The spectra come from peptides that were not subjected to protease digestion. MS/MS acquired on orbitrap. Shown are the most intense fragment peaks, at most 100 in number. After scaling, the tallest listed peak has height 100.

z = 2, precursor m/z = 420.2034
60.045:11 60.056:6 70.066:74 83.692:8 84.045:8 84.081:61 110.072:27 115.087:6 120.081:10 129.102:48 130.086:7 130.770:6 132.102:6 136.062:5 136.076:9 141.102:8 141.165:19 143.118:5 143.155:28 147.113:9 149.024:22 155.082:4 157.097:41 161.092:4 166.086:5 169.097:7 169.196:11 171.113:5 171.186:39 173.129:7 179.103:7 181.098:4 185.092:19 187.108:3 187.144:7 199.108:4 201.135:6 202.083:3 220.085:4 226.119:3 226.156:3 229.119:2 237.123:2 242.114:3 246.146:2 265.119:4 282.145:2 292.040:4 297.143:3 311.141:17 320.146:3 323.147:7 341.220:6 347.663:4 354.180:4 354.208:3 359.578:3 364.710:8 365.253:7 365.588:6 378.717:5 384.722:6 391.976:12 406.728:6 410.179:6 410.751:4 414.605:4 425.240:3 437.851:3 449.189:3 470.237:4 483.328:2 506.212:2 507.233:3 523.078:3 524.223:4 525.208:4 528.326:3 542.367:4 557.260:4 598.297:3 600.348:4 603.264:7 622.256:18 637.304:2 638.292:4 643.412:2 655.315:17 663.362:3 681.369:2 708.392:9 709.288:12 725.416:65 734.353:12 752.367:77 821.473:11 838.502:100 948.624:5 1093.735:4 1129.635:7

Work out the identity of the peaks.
[(132.10, "y_1"), (246.15, "y_2"), (470.24, "y_4"), (598.30, "y_6"), (655.32, "y_7"), (752.37, "y_8"), (185.09, "b_2"), (242.11, "b_3"), (507.23, "b_6"), (229.12, "y_2-NH3"), (637.30, "y_7-H2O"), (638.29, "y_7-NH3"), (734.35, "y_8-H2O"), (60.05, "a_1"), (157.10, "a_2"), (323.15, "internal-GGAH"), (410.18, "internal-AHSN"), (70.07, "immonium P"), (110.07, "immonium H")]

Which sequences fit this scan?
SPGGAHSNL
Confidence: 99%